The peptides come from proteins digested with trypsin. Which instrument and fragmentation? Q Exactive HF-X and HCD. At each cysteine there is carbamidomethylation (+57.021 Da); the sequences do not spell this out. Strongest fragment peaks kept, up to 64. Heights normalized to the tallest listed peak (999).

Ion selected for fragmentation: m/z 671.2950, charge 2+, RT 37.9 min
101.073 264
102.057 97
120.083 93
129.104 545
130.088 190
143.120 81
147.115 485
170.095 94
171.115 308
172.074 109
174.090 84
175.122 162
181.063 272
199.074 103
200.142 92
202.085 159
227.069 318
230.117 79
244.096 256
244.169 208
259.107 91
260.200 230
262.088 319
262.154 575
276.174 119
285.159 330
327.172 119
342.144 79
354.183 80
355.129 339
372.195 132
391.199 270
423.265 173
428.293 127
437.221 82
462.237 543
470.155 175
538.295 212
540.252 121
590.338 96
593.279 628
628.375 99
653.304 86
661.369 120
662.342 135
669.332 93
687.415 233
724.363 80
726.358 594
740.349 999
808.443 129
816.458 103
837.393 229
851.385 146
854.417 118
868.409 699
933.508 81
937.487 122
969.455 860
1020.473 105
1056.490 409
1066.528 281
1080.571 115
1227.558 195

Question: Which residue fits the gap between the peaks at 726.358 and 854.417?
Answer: The gap is 128.059, which matches glutamine (Q), residue mass 128.059.

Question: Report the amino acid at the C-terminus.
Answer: That is lysine (K).

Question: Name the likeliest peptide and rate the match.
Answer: EDQDQGMDYIK (99%)

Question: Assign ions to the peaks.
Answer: {"y8": 969.455, "y6": 726.358, "y1-18": 129.104, "y1": 147.115, "b3-18": 355.129, "b2-18": 227.069, "immonium Q": 101.073, "y2": 260.200, "y7-17": 837.393, "y4": 538.295, "y1-17": 130.088, "b4-18": 470.155, "y3": 423.265, "y9-18(2+)": 540.252, "y7": 854.417, "a1": 102.057, "y5": 669.332}
Probably co-isolated: LGNSTQFMAESR, 2+, precursor 670.83. Ions: b2 171.115, y1 175.122, y2 262.154, b3 285.159, b4 372.195, y3 391.199, y4 462.237, y5 593.279, y6 740.349, y7 868.409, y9 1056.490, y11 1227.558